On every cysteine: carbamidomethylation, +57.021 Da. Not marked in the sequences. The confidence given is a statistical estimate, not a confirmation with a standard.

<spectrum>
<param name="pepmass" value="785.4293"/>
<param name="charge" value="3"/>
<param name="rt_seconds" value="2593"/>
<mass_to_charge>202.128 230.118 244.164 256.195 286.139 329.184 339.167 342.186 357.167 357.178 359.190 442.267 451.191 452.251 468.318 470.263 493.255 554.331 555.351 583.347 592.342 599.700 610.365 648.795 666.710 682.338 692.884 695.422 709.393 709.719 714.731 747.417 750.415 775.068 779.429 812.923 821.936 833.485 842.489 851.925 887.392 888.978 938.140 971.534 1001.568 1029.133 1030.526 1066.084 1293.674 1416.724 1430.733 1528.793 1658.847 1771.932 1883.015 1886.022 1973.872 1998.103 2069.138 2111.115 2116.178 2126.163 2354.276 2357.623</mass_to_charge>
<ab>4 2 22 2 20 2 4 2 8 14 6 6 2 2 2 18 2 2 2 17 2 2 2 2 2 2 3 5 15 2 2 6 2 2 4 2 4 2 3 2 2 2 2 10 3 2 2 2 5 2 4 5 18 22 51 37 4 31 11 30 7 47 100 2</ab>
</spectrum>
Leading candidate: DLGALLLEVHGQHETVGLLDPK [99%]
Precursor mass error: +0.8 ppm; Share of listed intensity explained: 77%; Cleavages seen: 13 of 21; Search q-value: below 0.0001; Protein's organism: Caulobacter vibrioides
Assignments: y2 = 244.164, y3 = 359.190, y8 = 842.489, y9 = 971.534, y12 = 1293.674, y13 = 1430.733, y15 = 1658.847, y16 = 1771.932, y18 = 1998.103, y19 = 2069.138, y20 = 2126.163, y20+++ = 709.393, b3 = 286.139, b4 = 357.178, b5 = 470.263, b6 = 583.347, b18 = 1883.015, b20 = 2111.115, b4-H2O = 339.167, b5-H2O = 452.251, a4 = 329.184, a5 = 442.267, a6 = 555.351, precursor-H2O+++ = 779.429, precursor = 2354.276

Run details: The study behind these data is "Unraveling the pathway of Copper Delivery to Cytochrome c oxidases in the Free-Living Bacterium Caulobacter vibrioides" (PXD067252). Species: Caulobacter vibrioides NA1000. Sample conditions: strain: NA1000; material: whole cells. Protease used: trypsin. The instrument in this experiment was timsTOF Pro.